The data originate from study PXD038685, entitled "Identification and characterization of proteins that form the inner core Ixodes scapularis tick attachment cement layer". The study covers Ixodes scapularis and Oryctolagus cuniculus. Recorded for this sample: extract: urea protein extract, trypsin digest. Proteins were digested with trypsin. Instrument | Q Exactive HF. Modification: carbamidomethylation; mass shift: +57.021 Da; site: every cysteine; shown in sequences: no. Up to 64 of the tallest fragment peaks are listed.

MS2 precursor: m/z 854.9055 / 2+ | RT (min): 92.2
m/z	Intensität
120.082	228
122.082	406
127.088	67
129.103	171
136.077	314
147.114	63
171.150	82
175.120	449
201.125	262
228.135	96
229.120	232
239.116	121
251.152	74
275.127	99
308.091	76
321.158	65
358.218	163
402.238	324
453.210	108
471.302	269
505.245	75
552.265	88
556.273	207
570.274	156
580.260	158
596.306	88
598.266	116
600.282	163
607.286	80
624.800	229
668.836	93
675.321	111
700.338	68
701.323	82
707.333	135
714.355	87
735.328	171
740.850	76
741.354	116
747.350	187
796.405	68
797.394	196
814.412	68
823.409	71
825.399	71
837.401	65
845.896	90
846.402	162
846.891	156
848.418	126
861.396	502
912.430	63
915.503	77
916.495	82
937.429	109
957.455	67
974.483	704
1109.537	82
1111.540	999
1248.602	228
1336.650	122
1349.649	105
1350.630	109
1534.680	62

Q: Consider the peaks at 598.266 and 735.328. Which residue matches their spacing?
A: A difference of 137.062 is observed; it matches histidine (H), residue mass 137.059.

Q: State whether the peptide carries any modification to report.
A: The answer is no.

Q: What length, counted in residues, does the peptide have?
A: It has 13 residues.

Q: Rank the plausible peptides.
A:
  DLMTHHLNFFYDR: secure

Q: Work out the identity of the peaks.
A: y1 (175.120) | y3 (453.210) | y4 (600.282) | y5 (747.350) | y6 (861.396) | y7 (974.483) | y8 (1111.540) | y8(2+) (556.273) | y9 (1248.602) | y9(2+) (624.800) | y10 (1349.649) | y10(2+) (675.321) | y11(2+) (740.850) | y12(2+) (797.394) | b2 (229.120) | b5 (598.266) | b6 (735.328) | b7 (848.418) | b9 (1109.537) | b12 (1534.680) | y7-NH3 (957.455) | b5-H2O (580.260) | b11-H2O(2+) (701.323) | a2 (201.125) | a5 (570.274) | a6 (707.333) | precursor-H2O(2+) (845.896) | int(LN) (228.135) | int(TH) (239.116) | int(HL) (251.152) | int(HH) (275.127) | immonium F (120.082) | immonium Y (136.077) | y11(2+) 13C (741.354) | precursor-H2O(2+) 13C (846.402)

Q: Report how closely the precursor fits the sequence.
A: With a calculated m/z of 854.8987, the error comes to +8.0 ppm.

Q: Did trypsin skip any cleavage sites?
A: None were missed.

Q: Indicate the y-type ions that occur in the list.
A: y1, y3, y4, y5, y6, y7, y8, y9, y10, y11 and y12.